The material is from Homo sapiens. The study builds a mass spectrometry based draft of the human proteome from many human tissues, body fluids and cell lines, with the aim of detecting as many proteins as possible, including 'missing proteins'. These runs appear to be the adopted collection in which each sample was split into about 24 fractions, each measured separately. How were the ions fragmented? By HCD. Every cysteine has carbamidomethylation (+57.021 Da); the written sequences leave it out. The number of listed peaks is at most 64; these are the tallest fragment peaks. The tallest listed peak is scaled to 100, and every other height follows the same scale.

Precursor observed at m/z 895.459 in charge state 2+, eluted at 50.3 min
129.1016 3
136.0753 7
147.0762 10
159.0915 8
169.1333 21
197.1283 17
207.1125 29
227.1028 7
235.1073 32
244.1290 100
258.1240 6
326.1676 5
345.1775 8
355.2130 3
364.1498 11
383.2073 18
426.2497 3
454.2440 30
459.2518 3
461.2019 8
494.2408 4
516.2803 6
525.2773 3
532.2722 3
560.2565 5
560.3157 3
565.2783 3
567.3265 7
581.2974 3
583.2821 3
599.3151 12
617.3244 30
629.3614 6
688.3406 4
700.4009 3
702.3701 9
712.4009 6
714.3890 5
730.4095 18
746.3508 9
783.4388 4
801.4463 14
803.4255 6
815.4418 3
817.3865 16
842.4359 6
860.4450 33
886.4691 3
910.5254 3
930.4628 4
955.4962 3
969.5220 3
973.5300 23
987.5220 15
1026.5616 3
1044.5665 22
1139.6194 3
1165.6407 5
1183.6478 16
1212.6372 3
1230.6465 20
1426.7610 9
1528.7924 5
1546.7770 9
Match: AYEPVWAIGTGKTATPQ (99%)
Mods: none | Elemental formula: C82H124N20O25 | Monoisotopic mass: 1788.9046 Da | Matched intensity: 71% | From protein: Triosephosphate isomerase (TPI1, P60174) | Measured neutral mass: 1788.903 Da | Order not shown by the fragments: A1-Y2, G11-A14
Annotation:
129.1016 3 ?
136.0753 7 imm(Y)
147.0762 10 y(1)
159.0915 8 imm(W)
169.1333 21 int PV-CO
197.1283 17 int PV
207.1125 29 a(2)
227.1028 7 y(2)-NH3
235.1073 32 b(2)
244.1290 100 y(2)
258.1240 6 int WA
326.1676 5 int EPV
345.1775 8 y(3)
355.2130 3 ?
364.1498 11 b(3)
383.2073 18 int PVW
426.2497 3 ?
454.2440 30 int PVWA
459.2518 3 ?
461.2019 8 b(4)
494.2408 4 ?
516.2803 6 ?
525.2773 3 ?
532.2722 3 ?
560.2565 5 ?
560.3157 3 ?
565.2783 3 ?
567.3265 7 int PVWAI
581.2974 3 ?
583.2821 3 ?
599.3151 12 ?
617.3244 30 ?
629.3614 6 ?
688.3406 4 ?
700.4009 3 ?
702.3701 9 y(7)
712.4009 6 ?
714.3890 5 ?
730.4095 18 ?
746.3508 9 b(6)
783.4388 4 ?
801.4463 14 ?
803.4255 6 y(8)
815.4418 3 ?
817.3865 16 b(7)
842.4359 6 y(9)-H2O
860.4450 33 y(9)
886.4691 3 ?
910.5254 3 ?
930.4628 4 b(8)
955.4962 3 ?
969.5220 3 ?
973.5300 23 y(10)
987.5220 15 ?
1026.5616 3 y(11)-H2O
1044.5665 22 y(11)
1139.6194 3 ?
1165.6407 5 ?
1183.6478 16 ?
1212.6372 3 y(12)-H2O
1230.6465 20 y(12)
1426.7610 9 y(14)
1528.7924 5 ?
1546.7770 9 b(15)